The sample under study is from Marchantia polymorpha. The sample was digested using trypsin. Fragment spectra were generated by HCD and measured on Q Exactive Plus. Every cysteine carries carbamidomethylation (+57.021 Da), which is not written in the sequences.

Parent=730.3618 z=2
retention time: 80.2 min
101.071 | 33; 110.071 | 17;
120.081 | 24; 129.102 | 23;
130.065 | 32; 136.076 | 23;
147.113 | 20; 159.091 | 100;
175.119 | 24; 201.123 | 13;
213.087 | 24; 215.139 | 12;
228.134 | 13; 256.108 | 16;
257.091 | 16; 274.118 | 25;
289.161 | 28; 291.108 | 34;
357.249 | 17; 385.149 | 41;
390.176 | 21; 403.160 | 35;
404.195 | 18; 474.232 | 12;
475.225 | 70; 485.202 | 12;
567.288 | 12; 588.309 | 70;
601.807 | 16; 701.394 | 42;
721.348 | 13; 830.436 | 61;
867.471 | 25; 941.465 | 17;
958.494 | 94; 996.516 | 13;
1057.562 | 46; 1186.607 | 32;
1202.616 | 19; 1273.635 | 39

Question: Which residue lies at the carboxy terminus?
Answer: Arginine, R.

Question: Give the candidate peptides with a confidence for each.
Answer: WSEVQEILGEGGR
Confidence in the match: almost certain, 99%

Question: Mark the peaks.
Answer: imm. Q at 101.071 | imm. W at 159.091 | y1 at 175.119 | internal VQ at 228.134 | b2-H2O at 256.108 | b2 at 274.118 | y3 at 289.161 | b3-H2O at 385.149 | b3 at 403.160 | y5 at 475.225 | y6 at 588.309 | y7 at 701.394 | y8 at 830.436 | y9-NH3 at 941.465 | y9 at 958.494 | y10 at 1057.562 | y11 at 1186.607 | y12 at 1273.635